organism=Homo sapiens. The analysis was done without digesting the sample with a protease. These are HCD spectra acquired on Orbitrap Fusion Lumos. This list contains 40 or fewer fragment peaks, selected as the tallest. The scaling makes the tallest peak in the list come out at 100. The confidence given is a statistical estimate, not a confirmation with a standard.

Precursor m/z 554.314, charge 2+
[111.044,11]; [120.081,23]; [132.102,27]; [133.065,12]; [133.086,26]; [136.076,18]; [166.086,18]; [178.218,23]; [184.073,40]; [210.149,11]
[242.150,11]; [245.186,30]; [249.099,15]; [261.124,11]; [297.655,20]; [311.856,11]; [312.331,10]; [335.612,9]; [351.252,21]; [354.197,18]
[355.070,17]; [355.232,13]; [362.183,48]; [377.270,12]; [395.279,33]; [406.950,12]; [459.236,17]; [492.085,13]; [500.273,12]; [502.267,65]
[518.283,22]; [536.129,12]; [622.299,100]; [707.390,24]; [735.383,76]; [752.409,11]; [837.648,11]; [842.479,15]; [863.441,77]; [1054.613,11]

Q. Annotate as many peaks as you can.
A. {"y1": 132.102, "y2": 245.186, "b2": 249.099, "b3": 362.183, "b4": 459.236, "b5": 622.299, "b6": 735.383, "b7": 863.441, "y3-18": 355.232, "a6": 707.390, "internal IQ": 242.150, "internal PY": 261.124, "internal PYIQ": 502.267, "imm. Y": 136.076}

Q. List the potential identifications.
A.
* (pyro)-QHLPYIQIL	99%

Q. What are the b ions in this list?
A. b2, b3, b4, b5, b6 and b7.

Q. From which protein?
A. Inositol polyphosphate 5-phosphatase K (INPP5K, Q9BT40), residues 105 to 113.